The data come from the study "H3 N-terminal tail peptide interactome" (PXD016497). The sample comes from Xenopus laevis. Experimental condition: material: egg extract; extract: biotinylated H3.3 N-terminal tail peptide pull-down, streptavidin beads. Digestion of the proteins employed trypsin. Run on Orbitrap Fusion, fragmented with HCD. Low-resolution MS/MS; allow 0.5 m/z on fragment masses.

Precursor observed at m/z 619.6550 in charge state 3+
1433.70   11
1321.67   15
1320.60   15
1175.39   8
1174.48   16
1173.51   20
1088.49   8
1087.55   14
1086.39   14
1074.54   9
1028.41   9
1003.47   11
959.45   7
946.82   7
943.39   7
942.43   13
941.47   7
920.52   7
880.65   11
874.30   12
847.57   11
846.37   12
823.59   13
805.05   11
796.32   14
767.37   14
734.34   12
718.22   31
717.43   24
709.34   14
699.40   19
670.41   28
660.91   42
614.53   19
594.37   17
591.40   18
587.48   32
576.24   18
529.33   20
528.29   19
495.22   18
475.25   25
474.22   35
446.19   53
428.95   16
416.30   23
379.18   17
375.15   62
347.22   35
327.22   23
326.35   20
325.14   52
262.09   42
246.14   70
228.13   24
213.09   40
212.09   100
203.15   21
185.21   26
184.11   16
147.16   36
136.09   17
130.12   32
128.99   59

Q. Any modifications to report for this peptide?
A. No, none to report.

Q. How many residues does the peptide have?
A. The peptide has 17 residues.

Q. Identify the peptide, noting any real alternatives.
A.
#1 PNIVLFSGSSHQDLSQK (secure, 99%)

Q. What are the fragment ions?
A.
y1-18 128.99
y1 147.16
a2 184.11
b2 212.09
b3 325.14
y4 475.25
y11^2 587.48
y12^2 660.91
y13^2 717.43
y6 718.22
y14^2 767.37
y15^2 823.59
y16^2 880.65
y8 942.43
y8 isotope 943.39
y10 1086.39
y11 1173.51
y11 isotope 1174.48
y12 1320.60
y12 isotope 1321.67
y13 1433.70

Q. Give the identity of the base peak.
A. The ion at m/z 212.09 is b2, corresponding to the first 2 residues (PN), charge 1+.

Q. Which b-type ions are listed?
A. b2 and b3.

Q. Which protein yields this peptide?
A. Ribose-phosphate pyrophosphokinase 2 (prps2, Q7ZXC9), residues 2 to 18; number of other genes with the same peptide: 1.